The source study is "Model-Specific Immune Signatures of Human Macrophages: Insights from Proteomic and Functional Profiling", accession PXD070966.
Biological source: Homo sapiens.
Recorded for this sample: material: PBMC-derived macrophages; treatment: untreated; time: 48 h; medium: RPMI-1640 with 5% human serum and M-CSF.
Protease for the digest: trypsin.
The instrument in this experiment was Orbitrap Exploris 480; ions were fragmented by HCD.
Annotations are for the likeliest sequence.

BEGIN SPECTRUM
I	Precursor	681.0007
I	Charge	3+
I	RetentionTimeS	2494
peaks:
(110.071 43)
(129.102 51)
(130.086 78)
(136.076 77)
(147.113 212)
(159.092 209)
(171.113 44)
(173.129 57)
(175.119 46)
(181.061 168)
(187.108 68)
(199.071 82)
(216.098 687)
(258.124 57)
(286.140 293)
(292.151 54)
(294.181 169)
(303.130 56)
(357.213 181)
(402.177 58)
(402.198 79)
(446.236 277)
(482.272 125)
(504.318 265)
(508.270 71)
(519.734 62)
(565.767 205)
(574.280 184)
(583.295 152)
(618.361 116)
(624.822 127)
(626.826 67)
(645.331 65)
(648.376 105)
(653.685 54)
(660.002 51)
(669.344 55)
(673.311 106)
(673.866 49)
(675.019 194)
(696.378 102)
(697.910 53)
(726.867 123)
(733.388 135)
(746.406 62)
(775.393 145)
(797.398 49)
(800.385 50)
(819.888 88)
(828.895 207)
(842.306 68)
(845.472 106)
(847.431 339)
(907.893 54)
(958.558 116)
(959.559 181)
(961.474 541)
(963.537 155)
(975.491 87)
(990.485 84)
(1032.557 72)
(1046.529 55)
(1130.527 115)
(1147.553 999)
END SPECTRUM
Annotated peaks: none
Possible identities: unknown